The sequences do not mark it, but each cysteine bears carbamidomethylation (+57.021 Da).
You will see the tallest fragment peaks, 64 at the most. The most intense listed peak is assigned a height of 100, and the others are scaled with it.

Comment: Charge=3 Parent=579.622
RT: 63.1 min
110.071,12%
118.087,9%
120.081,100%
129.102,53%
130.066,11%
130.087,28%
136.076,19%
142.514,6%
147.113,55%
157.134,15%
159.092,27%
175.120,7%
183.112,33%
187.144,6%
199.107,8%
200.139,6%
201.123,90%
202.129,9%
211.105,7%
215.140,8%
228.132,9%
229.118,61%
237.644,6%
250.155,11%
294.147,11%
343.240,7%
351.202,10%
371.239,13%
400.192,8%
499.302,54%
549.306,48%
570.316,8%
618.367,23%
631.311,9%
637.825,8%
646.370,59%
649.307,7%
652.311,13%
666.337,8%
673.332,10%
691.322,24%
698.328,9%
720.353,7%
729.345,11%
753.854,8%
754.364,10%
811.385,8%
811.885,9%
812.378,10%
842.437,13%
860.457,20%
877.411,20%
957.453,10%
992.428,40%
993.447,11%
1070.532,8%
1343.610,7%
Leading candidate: RTIQFVDWCPT[-18.0106]GFK
ID confidence: 75%
Measured neutral mass: 1735.844 Da
What each peak is:
110.071,12% none
118.087,9% none
120.081,100% imm F
129.102,53% y1-H2O
130.066,11% none
130.087,28% y1-NH3
136.076,19% none
142.514,6% none
147.113,55% y1
157.134,15% none
159.092,27% imm W
175.120,7% none
183.112,33% none
187.144,6% TI-CO internal
199.107,8% none
200.139,6% none
201.123,90% none
202.129,9% none
211.105,7% none
215.140,8% TI internal
228.132,9% none
229.118,61% none
237.644,6% none
250.155,11% b4++
294.147,11% none
343.240,7% a3
351.202,10% y3
371.239,13% b3
400.192,8% none
499.302,54% b4
549.306,48% none
570.316,8% none
618.367,23% a5
631.311,9% none
637.825,8% none
646.370,59% b5
649.307,7% none
652.311,13% b10++
666.337,8% none
673.332,10% none
691.322,24% y6
698.328,9% none
720.353,7% none
729.345,11% none
753.854,8% none
754.364,10% none
811.385,8% none
811.885,9% none
812.378,10% none
842.437,13% b7-H2O
860.457,20% b7
877.411,20% y7
957.453,10% none
992.428,40% y8
993.447,11% none
1070.532,8% none
1343.610,7% none

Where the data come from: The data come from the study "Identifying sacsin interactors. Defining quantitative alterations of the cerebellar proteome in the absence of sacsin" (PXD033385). Species in the dataset: Homo sapiens and Mus musculus. Experimental condition: strain: C57BL/6; material: cerebellum; genotype: wild type; extract: whole tissue lysate (8 M urea); method: Orbitrap Exploris 480. Digested with trypsin. Fragmented using HCD.